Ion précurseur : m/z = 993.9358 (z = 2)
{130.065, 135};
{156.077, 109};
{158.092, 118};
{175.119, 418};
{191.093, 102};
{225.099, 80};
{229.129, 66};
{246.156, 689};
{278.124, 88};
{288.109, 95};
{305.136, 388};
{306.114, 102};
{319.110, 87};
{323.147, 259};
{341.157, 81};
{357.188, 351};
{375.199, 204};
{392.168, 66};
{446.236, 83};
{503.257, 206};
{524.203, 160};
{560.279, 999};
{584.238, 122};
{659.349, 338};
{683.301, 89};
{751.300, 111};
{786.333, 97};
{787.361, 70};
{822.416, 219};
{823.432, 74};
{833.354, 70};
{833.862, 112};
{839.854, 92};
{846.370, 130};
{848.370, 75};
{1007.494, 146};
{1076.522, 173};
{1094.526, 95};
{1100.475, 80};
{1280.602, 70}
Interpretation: unknown

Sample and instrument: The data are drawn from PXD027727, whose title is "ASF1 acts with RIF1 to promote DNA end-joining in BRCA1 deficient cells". Biological source: Homo sapiens. Recorded for this sample: strain: HEK293T; material: cells; genotype: overexpression of SFB-tagged ASF1A; treatment: bait: SFB-ASF1A; extract: tandem affinity purification. Enzymatic digestion was performed using trypsin. Data were collected with HCD fragmentation on Q Exactive HF.